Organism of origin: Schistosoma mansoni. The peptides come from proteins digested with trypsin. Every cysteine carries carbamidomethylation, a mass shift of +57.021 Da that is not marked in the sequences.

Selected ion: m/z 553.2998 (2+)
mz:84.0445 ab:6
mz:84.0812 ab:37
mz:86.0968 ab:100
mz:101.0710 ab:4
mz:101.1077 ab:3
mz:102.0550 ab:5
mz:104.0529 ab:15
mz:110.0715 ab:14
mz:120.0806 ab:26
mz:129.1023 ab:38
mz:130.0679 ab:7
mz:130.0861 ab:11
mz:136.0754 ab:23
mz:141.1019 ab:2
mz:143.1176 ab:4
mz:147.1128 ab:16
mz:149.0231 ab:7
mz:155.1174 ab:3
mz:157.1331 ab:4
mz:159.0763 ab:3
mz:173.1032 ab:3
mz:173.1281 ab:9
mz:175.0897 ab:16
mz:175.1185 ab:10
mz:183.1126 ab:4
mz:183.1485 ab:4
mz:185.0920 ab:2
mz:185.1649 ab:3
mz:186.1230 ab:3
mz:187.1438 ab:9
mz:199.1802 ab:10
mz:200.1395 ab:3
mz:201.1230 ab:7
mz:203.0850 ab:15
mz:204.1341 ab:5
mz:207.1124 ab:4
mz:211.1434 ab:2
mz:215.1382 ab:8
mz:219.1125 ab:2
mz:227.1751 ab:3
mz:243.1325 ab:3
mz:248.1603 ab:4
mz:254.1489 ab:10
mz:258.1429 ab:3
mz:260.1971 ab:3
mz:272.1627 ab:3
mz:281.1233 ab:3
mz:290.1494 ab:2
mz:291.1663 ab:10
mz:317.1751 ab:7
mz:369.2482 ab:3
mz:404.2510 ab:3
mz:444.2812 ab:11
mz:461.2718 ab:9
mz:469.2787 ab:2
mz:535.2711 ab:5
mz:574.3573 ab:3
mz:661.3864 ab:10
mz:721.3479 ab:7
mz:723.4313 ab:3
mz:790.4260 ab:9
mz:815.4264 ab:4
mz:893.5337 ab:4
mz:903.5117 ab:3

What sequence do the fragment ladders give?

For precursor m/z 553.2998 and charge 2+: neutral mass 1104.585 Da.

Beginning at water plus a proton (19.018), read the y ions from the C-terminus:
y1 147.1128: +128.0950 = K
y2 204.1341: +57.0213 = G
y3 291.1663: +87.0322 = S
y4 404.2510: +113.0847 = L/I
y5 461.2718: +57.0208 = G
y6 574.3573: +113.0855 = L/I
y7 661.3864: +87.0291 = S
y8 790.4260: +129.0396 = E
y9 903.5117: +113.0857 = L/I
From the final y ion to the full peptide (MH+): 202.08 = maybe A + M, or T + T; order not shown

From the N-terminus, the b series, with one proton (1.007) as its origin:
b2 203.0850: +202.0777 = maybe A + M, or D + S, or T + T; order not shown
b? 815.4264: +612.3414 = an unassigned stretch
From the end of the b ladder to the whole peptide (MH+, less water): 272.16 = an unassigned stretch

That gives [gap 202.0777]LESLGLSGK; these steps do not settle the rest. L is written for L/I.

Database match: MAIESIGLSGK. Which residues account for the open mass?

- MA: calculated 202.078, observed 202.0777
Calculated mass 1104.585 Da; observed 1104.585 Da.

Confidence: almost certain, 99%
Interpreted peaks:
imm(L/I): 86.0968
y1-H2O: 129.1023
imm(K-NH3): 84.0812
y1: 147.1128
a2: 175.0897
b2: 203.0850
imm(M): 104.0529
y1-NH3: 130.0861
y3: 291.1663
y7: 661.3864
y8: 790.4260
y5: 461.2718
imm(E-H2O): 84.0445
y2: 204.1341
imm(E): 102.0550
b8: 815.4264
internal-SIG: 258.1429
y9: 903.5117
imm(K): 101.1077
y4: 404.2510
y2-H2O: 186.1230
y6: 574.3573